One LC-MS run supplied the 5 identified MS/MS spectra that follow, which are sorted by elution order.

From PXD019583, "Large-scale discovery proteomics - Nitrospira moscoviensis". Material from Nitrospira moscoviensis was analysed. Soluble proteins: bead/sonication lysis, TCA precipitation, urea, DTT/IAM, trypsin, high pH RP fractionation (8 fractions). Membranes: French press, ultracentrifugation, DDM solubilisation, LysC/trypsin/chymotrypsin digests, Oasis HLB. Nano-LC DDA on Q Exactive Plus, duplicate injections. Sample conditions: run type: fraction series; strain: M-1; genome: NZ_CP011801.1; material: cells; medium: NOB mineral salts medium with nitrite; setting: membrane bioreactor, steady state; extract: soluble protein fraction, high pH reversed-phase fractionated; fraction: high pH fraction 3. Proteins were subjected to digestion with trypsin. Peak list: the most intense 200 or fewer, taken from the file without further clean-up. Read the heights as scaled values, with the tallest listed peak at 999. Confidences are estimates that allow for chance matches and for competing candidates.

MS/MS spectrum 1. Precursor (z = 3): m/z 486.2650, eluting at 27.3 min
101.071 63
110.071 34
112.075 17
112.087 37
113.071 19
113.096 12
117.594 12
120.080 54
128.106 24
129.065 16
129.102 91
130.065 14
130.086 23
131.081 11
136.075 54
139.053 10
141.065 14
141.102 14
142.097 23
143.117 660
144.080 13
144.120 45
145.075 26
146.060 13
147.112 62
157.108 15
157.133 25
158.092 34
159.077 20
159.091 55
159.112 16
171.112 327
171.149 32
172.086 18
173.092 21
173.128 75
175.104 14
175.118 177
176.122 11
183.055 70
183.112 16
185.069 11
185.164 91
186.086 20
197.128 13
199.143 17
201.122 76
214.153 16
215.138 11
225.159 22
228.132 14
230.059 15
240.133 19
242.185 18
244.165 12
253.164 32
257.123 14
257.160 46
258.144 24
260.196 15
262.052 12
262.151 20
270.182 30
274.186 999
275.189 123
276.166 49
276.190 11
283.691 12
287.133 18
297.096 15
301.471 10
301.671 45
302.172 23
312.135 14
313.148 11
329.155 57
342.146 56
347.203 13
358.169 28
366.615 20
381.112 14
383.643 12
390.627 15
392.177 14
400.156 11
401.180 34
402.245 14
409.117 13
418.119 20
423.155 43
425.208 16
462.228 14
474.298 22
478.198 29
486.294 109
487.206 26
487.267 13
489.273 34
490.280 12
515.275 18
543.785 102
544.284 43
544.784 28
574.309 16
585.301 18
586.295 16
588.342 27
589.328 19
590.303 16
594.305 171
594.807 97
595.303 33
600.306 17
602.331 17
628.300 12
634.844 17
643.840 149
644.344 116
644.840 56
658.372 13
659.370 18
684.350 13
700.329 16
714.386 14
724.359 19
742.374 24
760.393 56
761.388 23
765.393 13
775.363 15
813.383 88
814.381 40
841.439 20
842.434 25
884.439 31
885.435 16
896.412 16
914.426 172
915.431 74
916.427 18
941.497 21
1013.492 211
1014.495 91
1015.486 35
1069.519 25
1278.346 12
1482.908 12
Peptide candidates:
1) AVVTGQAIDRGDVR (99%)
Fragment matches: imm. Q (101.071) | imm. R-17 (112.087) | int(TG-28) (131.081) | int(TG-18) (141.065) | a_2 (143.117) | a_2+i (144.120) | y_1-18 (157.108) | y_1-17 (158.092) | int(TG) (159.077) | b_2 (171.112) | int(VV-28) (171.149) | int(VT-28) (173.128) | y_1 (175.118) | y_1+i (176.122) | int(VT-18) (183.112) | int(GQ) (186.086) | int(VV) (199.143) | int(VT) (201.122) | int(VTG-18) (240.133) | a_3 (242.185) | int(GQA) (257.123) | y_2-17 (257.160) | int(VTG) (258.144) | b_3 (270.182) | y_2 (274.186) | y_2+i (275.189) | y_2+2i (276.190) | int(TGQ) (287.133) | y_5^2 (301.671) | y_5^2+i (302.172) | int(DRG) (329.155) | int(TGQA) (358.169) | y_9^2 (515.275) | y_10^2 (543.785) | y_10^2+i (544.284) | y_10^2+2i (544.784) | y_5-17 (585.301) | y_11^2 (594.305) | y_11^2+i (594.807) | y_11^2+2i (595.303) | y_5 (602.331) | y_12-18^2 (634.844) | y_12^2 (643.840) | y_12^2+i (644.344) | y_6-17 (700.329) | y_10-17 (1069.519)

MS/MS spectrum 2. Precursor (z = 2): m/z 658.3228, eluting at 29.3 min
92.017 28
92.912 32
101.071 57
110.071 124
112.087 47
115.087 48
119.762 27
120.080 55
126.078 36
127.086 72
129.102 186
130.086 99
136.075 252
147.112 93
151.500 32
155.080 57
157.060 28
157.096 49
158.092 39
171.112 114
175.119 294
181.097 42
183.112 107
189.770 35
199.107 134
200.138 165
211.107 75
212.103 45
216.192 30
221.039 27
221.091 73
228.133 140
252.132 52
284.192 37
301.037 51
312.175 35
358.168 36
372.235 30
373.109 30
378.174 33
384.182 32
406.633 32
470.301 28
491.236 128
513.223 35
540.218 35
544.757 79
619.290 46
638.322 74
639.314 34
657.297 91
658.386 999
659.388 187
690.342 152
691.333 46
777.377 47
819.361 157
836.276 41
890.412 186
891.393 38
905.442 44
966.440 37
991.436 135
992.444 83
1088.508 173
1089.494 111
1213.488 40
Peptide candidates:
1) INPTAEAQGGAMR (99%)
Fragment matches: imm. Q (101.071) | imm. R-17 (112.087) | y_1-17 (158.092) | y_1 (175.119) | a_2 (200.138) | b_2-17 (211.107) | b_2 (228.133) | y_5 (491.236) | y_11^2 (544.757) | y_6 (619.290) | y_7 (690.342) | y_8 (819.361) | y_9 (890.412) | y_11 (1088.508)

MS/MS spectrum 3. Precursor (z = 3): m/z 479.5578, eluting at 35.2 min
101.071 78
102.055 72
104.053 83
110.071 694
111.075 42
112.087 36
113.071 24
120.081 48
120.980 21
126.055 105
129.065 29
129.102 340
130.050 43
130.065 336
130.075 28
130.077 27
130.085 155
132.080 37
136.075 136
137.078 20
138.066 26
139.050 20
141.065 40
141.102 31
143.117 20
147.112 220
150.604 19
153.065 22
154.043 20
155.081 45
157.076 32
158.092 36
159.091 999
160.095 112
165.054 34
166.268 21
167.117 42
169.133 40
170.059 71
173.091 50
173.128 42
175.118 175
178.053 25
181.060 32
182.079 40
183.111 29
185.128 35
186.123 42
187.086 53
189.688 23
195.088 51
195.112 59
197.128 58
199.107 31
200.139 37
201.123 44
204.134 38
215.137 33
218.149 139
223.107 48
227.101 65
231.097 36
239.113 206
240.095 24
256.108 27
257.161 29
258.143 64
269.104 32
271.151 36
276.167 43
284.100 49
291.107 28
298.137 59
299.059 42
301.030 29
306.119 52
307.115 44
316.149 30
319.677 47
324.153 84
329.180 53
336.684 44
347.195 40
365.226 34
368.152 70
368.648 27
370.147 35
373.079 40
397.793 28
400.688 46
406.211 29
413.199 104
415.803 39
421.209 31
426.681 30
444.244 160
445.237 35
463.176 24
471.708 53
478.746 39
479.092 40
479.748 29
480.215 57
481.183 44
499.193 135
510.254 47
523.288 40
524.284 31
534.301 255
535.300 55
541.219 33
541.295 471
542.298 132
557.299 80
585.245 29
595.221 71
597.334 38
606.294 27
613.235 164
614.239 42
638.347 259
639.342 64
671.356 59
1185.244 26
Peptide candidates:
1) HTEMNWPPPEAK (99%)
Fragment matches: imm. E (102.055) | imm. M (104.053) | imm. H (110.071) | imm. H+i (111.075) | y_1-18 (129.102) | y_1-17 (130.085) | y_1 (147.112) | imm. W (159.091) | imm. W+i (160.095) | int(PP-28) (167.117) | int(PP) (195.112) | int(PE-28) (199.107) | y_2-18 (200.139) | y_2-17 (201.123) | y_2 (218.149) | int(PE) (227.101) | int(TE) (231.097) | b_2 (239.113) | y_5^2 (271.151) | int(PEA) (298.137) | y_6^2 (319.677) | int(PPE) (324.153) | y_3-18 (329.180) | b_3 (368.152) | int(PPPE) (421.209) | y_4 (444.244) | b_4-18 (481.183) | b_4 (499.193) | y_5-18 (523.288) | y_5 (541.295) | y_5+i (542.298) | a_5 (585.245) | b_5-18 (595.221) | b_5 (613.235) | b_5+i (614.239) | y_6 (638.347)

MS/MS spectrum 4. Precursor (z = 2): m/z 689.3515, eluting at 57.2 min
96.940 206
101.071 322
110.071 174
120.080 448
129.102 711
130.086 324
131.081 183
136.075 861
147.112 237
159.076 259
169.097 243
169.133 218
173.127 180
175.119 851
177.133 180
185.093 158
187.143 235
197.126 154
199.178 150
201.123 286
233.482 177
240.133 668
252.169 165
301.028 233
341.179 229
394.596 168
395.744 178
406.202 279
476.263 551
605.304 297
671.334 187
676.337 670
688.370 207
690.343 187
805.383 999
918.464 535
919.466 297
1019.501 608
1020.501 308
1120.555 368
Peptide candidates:
1) ASVTTLEAEAVMR (99%)
Fragment matches: a_2 (131.081) | b_2 (159.076) | int(VT-28) (173.127) | y_1 (175.119) | int(VT) (201.123) | b_3-18 (240.133) | b_4-18 (341.179) | y_4 (476.263) | y_5 (605.304) | y_6 (676.337) | y_7 (805.383) | y_8 (918.464) | y_8+i (919.466) | y_9 (1019.501) | y_9+i (1020.501) | y_10 (1120.555)

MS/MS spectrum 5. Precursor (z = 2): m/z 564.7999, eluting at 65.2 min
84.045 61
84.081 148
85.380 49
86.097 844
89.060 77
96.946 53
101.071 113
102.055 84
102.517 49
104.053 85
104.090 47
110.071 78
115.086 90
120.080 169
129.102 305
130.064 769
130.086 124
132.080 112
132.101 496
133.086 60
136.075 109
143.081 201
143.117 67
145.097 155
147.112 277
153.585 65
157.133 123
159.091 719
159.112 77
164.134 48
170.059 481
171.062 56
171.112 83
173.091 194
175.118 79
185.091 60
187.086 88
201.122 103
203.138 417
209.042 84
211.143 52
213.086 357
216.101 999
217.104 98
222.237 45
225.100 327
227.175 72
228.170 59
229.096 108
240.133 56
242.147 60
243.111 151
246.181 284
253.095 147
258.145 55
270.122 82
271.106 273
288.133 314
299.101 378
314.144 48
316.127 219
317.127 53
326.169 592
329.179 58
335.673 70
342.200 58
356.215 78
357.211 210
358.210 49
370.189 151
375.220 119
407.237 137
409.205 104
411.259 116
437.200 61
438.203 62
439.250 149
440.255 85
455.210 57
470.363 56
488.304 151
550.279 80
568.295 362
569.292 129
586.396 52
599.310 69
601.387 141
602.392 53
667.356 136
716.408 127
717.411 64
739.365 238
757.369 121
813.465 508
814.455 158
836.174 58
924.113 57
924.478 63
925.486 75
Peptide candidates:
1) WEPDLIEVK (99%)
Fragment matches: imm. E-18 (84.045) | imm. K-17 (84.081) | imm. L/I (86.097) | imm. E (102.055) | y_1-18 (129.102) | y_1-17 (130.086) | y_1 (147.112) | imm. W (159.091) | y_2-18 (228.170) | y_2 (246.181) | a_2 (288.133) | b_2 (316.127) | b_2+i (317.127) | int(PDL) (326.169) | int(DLI) (342.200) | int(LIE) (356.215) | y_3-18 (357.211) | y_3 (375.220) | y_7^2 (407.237) | int(PDLI) (439.250) | int(PDLI)+i (440.255) | int(EPDL) (455.210) | y_4 (488.304) | int(PDLIE) (568.295) | y_5 (601.387) | y_5+i (602.392) | y_6 (716.408) | y_6+i (717.411) | y_7 (813.465) | y_8-17 (925.486)